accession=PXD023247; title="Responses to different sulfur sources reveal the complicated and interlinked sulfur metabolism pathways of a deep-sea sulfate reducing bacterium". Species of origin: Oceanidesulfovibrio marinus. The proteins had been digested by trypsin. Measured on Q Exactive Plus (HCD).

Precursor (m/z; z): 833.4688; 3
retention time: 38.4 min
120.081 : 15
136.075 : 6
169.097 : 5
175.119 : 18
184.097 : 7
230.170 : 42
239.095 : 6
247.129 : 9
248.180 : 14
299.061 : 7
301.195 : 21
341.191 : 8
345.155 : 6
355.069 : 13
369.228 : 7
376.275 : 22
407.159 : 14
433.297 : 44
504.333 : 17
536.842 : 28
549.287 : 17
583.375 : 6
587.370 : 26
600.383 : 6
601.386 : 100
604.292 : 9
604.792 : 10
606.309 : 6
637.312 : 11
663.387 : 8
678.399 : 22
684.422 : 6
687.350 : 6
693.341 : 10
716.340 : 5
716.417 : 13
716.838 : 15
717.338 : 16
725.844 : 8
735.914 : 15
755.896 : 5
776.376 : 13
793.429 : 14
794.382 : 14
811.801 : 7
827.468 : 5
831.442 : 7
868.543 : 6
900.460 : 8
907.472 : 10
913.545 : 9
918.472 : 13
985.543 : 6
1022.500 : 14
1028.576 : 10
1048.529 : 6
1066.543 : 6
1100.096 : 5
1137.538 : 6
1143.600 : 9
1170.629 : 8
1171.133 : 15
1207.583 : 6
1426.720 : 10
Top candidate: [+229.1629]-AVESVK[+229.1629]PADDDELAGVGIVR - 0.90
Monoisotopic mass: 2497.3794 Da
Mass error: +2.1 ppm
Share of listed intensity explained: 23%
Protein: Chaperonin GroEL (groL, A0A6P1ZMB9)
Location: 424-443
Organism: Oceanidesulfovibrio marinus
Observed mass: 2497.385 Da
Stretches of unproven order: A1-E3, S4-K6, P7-D9, E12-A14, G15-V19
Fragment annotation: 175.119 (y1) | 600.383 (y6) | 913.545 (y9) | 1028.576 (y10) | 1143.600 (y11) | 1426.720 (y14) | 985.543 (y17 2+) | 536.842 (b6 2+) | 678.399 (b9 2+) | 735.914 (b10 2+) | 793.429 (b11 2+) | 827.468 (p-H2O 3+) | 230.170 (cleaved tag)